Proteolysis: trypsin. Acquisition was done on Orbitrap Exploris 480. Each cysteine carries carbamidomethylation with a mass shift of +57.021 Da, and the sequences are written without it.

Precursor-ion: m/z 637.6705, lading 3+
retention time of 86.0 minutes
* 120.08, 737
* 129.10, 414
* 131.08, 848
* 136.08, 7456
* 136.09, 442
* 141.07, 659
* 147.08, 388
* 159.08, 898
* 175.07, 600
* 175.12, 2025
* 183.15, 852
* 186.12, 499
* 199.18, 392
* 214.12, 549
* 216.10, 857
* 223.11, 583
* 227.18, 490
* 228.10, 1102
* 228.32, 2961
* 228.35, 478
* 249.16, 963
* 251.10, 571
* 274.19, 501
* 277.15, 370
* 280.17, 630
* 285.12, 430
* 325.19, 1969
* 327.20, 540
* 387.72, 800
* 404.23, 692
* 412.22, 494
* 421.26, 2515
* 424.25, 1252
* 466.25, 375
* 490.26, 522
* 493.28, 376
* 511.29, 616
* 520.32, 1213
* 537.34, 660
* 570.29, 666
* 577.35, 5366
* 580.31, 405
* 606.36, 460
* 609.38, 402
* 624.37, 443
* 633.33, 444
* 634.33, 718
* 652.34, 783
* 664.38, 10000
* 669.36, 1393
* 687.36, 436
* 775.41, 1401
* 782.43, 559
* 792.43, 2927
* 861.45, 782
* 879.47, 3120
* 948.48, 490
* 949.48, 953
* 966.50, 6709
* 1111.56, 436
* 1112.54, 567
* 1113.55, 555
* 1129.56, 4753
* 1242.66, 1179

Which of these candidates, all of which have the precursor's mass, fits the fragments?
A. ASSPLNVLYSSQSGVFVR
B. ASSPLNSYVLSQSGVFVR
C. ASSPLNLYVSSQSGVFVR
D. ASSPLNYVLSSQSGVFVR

Selected: A, ASSPLNVLYSSQSGVFVR. Ion matches (b and y): 14 for A, 10 for B, 11 for C and 11 for D.

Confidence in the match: high, 99%
Annotated peaks:
y1: 175.12
y2: 274.19
y3: 421.26
y4: 520.32
y5: 577.35
y6: 664.38
y7: 792.43
y8: 879.47
y9: 966.50
y10: 1129.56
y11: 1242.66
b2: 159.08
b6: 570.29
b7: 669.36
y3-NH3: 404.23
y7-NH3: 775.41
y7-H2O²⁺: 387.72
y8-H2O: 861.45
y9-H2O: 948.48
y9-NH3: 949.48
y10-H2O: 1111.56
y10-NH3: 1112.54
b2-H2O: 141.07
b3-H2O: 228.10
b7-NH3: 652.34
a2: 131.08
internal SS-CO: 147.08
internal SS: 175.07
internal NV-CO: 186.12
internal NV: 214.12
internal SQ: 216.10
internal YS-CO: 223.11
internal LY-CO: 249.16
internal YS: 251.10
internal LY: 277.15
internal PLN: 325.19
internal LNV: 327.20
internal SPLN: 412.22
internal PLNV: 424.25
internal PLNVL: 537.34
imm F: 120.08
imm Y: 136.08